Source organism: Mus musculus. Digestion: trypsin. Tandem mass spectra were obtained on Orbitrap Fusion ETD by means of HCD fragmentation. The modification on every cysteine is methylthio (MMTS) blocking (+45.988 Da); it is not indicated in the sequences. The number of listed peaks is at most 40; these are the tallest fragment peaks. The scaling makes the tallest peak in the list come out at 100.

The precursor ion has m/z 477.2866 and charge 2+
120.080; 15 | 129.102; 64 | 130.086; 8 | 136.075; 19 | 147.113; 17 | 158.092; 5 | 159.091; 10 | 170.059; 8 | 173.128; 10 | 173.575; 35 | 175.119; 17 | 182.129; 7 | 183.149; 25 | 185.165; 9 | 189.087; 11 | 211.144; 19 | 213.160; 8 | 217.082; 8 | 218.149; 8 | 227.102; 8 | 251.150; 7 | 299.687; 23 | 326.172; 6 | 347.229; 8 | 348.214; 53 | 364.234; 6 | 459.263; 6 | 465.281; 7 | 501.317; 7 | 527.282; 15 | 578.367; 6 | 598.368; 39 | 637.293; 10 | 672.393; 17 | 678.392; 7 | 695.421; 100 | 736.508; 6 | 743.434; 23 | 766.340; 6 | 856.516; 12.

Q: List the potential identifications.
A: PLAPEVSIK
Certainty: high, 99%

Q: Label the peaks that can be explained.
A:
ion	m/z
y1	147.11
y3	347.23
y6	672.39
y7	743.43
y8	856.52
b2	211.14
y1-H2O	129.10
y1-NH3	130.09
a2	183.15

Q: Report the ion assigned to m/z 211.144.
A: For m/z 211.144, the assignment is b2: the first 2 residues (PL), charge 1+.